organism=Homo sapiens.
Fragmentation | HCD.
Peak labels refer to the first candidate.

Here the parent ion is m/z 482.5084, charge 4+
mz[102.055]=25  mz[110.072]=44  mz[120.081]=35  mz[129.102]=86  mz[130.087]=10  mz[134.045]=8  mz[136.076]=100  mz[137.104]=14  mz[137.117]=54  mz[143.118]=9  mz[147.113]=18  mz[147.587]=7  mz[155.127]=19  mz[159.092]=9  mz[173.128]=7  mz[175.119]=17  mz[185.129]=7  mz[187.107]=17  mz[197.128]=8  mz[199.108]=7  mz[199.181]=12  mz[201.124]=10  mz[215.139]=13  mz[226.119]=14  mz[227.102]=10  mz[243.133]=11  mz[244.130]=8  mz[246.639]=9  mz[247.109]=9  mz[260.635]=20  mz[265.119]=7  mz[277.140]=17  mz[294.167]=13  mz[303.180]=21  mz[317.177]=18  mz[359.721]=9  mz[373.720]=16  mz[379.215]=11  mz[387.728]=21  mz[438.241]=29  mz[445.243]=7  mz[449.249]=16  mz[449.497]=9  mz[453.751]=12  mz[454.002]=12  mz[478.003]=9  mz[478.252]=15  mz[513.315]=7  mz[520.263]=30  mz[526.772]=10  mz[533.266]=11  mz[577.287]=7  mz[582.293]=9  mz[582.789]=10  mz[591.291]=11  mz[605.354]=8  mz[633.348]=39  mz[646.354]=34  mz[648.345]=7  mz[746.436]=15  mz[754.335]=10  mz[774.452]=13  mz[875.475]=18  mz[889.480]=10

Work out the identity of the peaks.
* 134.045 = y_1
* 533.266 = y_4
* 646.354 = y_5
* 774.452 = y_6
* 387.728 = y_6^2+
* 889.480 = y_7
* 445.243 = y_7^2+
* 526.772 = y_8^2+
* 591.291 = y_9^2+
* 294.167 = b_2
* 147.587 = b_2^2+
* 520.263 = b_4
* 260.635 = b_4^2+
* 633.348 = b_5
* 317.177 = b_5^2+
* 746.436 = b_6
* 373.720 = b_6^2+
* 875.475 = b_7
* 438.241 = b_7^2+
* 577.287 = b_9^2+
* 379.215 = y_6-NH3^2+
* 582.293 = y_9-H2O^2+
* 277.140 = b_2-NH3
* 187.107 = b_3-H2O^2+
* 605.354 = a_5
* 478.003 = precursor-H2O^4+
* 478.252 = precursor-NH3^4+
* 199.108 = internal-PE-CO
* 215.139 = internal-EL-CO
* 227.102 = internal-PE
* 243.133 = internal-EL
* 244.130 = internal-DK
* 513.315 = internal-DKLR
* 102.055 = imm E
* 110.072 = imm H
* 136.076 = imm Y

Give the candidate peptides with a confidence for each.
HRPELIEYDKLRKDD, 99%

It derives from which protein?
Alpha-actinin-4 (ACTN4, O43707), residues 205 to 219.

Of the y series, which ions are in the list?
y1, y4, y5, y6, y7, y8 and y9.

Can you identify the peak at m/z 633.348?
The identity of the m/z 633.348 peak is b_5: the first 5 residues (HRPEL), charge 1+.

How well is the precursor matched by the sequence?
Theory gives m/z 482.5063; the error is then +4.4 ppm.